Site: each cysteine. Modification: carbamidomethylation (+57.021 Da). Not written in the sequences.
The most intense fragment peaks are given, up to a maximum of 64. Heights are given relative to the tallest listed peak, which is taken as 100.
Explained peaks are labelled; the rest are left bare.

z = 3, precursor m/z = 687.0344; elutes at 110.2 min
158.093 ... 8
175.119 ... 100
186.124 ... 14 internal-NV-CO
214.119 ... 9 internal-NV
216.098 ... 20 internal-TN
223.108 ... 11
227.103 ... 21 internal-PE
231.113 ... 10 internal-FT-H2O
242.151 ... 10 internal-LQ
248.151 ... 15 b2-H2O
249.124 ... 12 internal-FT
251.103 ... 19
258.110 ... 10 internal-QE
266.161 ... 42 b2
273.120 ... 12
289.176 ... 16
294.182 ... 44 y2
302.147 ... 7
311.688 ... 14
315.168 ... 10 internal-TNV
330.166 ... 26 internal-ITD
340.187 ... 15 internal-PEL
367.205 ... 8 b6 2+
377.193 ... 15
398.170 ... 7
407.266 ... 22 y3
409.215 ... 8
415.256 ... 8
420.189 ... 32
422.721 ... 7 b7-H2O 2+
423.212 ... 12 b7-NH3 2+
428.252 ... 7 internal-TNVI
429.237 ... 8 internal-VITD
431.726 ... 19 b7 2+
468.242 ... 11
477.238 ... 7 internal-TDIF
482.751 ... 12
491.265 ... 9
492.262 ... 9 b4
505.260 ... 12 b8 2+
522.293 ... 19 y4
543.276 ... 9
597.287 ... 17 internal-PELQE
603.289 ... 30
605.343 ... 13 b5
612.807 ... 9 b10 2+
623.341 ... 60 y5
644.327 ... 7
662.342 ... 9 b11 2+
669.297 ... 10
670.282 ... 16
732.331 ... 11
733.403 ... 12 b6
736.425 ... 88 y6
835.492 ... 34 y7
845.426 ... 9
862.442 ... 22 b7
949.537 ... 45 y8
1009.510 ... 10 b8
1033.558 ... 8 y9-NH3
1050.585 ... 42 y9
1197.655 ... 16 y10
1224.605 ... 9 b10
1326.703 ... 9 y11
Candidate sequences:
  HKPELQEFTNVITDIFK [99%]
Modifications: none
Formula: C95H147N23O28
Calculated mass: 2058.0786 Da
Share of listed intensity explained: 67%
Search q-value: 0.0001
Precursor neutral mass: 2058.081 Da
Order not fixed by the main ion series: H1-K2, P3-E4, F16-K17

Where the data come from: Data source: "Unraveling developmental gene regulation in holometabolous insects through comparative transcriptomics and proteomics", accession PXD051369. Sample organism: Bombyx mori. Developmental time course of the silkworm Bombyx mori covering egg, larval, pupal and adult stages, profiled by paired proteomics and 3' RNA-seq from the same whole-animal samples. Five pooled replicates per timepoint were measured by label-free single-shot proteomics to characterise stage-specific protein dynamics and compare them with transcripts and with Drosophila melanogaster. Recorded for this sample: material: whole animal; time: egg, freshly laid (white); stage: egg. Protease used: trypsin. For these measurements the instrument was Orbitrap Exploris 480 and fragmentation was done by HCD.